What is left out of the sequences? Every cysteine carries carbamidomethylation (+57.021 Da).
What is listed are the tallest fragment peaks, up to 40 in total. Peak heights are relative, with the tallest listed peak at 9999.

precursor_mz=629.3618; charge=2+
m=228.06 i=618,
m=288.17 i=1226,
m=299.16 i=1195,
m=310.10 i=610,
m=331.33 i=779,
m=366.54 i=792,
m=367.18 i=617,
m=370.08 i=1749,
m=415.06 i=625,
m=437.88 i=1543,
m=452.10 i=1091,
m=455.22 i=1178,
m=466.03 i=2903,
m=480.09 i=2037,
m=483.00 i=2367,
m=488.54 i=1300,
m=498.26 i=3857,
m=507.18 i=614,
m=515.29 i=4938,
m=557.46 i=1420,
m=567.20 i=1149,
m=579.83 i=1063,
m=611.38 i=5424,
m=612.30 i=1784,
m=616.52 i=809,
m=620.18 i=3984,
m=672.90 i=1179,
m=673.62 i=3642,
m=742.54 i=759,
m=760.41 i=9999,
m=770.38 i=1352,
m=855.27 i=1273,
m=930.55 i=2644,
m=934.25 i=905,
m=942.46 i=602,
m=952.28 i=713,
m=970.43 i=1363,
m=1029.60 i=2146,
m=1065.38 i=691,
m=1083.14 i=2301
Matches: {"EVVGLSGQTVLR": "99%"}
Elemental formula: C54H96N16O18
Matched intensity: 57%
Source protein: Os09g0514600 protein (Os09g0514600, A0A5S6RBK7)
Location: 58-69
Residues the ladder does not order: E1-V2, G4-L5, T9-V10, L11-R12
What each peak is:
288.17 → y2
310.10 → b3-H2O
367.18 → b4-H2O
466.03 → y9²⁺
498.26 → b5
515.29 → y10²⁺
567.20 → b6-H2O
616.52 → y5
620.18 → precursor-H2O²⁺
673.62 → y6
742.54 → y7-H2O
760.41 → y7
770.38 → b8
930.55 → y9
942.46 → a10
970.43 → b10
1029.60 → y10

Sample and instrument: The biological source of the sample is Oryza sativa. Experimental condition: material: undifferentiated cultured cells; extract: tryptic digest; fraction: SCX fraction 1. Protease used: trypsin. These spectra were measured on LTQ Orbitrap. Fragment m/z values are accurate only to about 0.5.